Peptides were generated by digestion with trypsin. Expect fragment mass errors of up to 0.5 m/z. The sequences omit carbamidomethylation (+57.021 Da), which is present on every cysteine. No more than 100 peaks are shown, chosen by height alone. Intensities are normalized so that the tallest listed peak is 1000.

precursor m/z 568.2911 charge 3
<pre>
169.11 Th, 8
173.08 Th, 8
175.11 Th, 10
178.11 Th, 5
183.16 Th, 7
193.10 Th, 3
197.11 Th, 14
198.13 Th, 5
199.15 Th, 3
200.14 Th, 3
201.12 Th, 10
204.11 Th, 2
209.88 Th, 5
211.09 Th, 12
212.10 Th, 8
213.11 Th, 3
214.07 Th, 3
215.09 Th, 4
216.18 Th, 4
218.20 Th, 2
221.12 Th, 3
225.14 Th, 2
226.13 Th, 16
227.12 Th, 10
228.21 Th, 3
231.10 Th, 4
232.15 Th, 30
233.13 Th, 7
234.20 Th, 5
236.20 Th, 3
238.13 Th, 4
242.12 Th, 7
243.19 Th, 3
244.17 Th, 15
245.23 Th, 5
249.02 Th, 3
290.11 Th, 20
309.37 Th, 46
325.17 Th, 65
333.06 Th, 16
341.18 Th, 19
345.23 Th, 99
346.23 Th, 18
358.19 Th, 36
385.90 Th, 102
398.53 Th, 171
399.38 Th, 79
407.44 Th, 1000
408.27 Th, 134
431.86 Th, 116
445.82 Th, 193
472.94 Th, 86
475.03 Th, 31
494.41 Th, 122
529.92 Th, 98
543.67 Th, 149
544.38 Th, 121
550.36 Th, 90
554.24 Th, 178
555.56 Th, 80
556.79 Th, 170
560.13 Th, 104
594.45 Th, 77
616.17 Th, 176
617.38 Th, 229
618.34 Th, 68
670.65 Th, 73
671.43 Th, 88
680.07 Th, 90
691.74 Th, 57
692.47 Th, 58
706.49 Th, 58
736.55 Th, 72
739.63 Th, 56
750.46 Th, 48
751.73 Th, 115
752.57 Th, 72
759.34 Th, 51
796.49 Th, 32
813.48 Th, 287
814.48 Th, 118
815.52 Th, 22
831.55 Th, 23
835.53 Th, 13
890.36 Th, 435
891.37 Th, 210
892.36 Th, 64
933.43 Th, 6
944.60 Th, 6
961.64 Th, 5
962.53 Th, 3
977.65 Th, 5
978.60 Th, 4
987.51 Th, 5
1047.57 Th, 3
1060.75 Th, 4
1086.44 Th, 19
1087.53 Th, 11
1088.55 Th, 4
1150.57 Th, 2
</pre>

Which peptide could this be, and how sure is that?
MAAAAGRSAWLAAWGGR - good, 90%

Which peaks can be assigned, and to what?
y6 (617.38), y11 2+ (616.17), b11 2+ (543.67), y9 2+ (494.41), b4 (345.23), y13 2+ (680.07), b15 2+ (736.55), y6 13C (618.34), y14-H2O 2+ (706.49), y6 2+ (309.37), y2 (232.15)

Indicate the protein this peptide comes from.
Calcium uptake protein 2, mitochondrial (Micu2, Q8CD10, Mus musculus), residues 1 to 17.

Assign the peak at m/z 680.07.
m/z 680.07 is y13 2+: the last 13 residues (AGRSAWLAAWGGR), charge 2+.

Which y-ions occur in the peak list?
y2, y6, y9, y11 and y13.

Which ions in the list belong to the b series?
b4, b11 and b15.